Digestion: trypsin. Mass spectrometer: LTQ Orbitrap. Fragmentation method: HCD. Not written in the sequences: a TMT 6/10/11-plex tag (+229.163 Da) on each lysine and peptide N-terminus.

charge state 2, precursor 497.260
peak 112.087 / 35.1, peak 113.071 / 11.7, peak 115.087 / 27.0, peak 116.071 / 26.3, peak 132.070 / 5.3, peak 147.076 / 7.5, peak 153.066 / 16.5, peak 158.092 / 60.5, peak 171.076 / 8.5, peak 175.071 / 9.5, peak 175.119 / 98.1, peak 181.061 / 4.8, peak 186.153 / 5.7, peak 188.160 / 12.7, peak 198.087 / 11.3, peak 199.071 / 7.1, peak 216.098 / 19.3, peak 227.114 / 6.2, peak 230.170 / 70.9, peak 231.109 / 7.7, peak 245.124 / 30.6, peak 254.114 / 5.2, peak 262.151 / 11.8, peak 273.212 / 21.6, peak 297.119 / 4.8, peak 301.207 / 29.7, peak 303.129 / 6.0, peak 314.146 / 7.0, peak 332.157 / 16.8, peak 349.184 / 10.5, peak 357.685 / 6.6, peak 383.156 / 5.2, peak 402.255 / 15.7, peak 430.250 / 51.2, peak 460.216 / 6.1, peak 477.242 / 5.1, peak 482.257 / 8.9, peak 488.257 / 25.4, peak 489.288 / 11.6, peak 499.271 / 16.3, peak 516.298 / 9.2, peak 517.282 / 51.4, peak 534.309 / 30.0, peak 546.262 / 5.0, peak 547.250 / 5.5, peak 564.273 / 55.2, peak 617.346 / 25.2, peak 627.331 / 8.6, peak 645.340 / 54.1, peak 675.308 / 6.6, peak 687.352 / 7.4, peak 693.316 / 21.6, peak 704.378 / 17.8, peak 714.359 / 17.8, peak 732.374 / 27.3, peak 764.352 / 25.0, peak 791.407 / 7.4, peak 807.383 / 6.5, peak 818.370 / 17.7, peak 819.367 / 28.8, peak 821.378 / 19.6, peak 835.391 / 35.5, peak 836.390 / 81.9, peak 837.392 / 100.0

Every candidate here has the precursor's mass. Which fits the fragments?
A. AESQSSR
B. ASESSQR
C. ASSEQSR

Option A, AESQSSR. b and y ions matched in the spectrum: 11 for A, 5 for B and 5 for C.

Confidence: 99%
Peak identities:
| m/z | ion |
|---|---|
| 175.119 | y1 |
| 262.151 | y2 |
| 349.184 | y3 |
| 477.242 | y4 |
| 564.273 | y5 |
| 693.316 | y6 |
| 301.207 | b1 |
| 430.250 | b2 |
| 517.282 | b3 |
| 645.340 | b4 |
| 732.374 | b5 |
| 158.092 | y1-NH3 |
| 245.124 | y2-NH3 |
| 332.157 | y3-NH3 |
| 460.216 | y4-NH3 |
| 546.262 | y5-H2O |
| 547.250 | y5-NH3 |
| 675.308 | y6-H2O |
| 499.271 | b3-H2O |
| 627.331 | b4-H2O |
| 714.359 | b5-H2O |
| 273.212 | a1 |
| 402.255 | a2 |
| 489.288 | a3 |
| 617.346 | a4 |
| 704.378 | a5 |
| 488.257 | p-H2O²⁺ |
| 147.076 | internal-SS-CO |
| 175.071 | internal-SS |
| 198.087 | internal-SQ-H2O |
| 216.098 | internal-SQ |
| 303.129 | internal-SQS |
| 112.087 | imm R-NH3 |
| 230.170 | tag ion |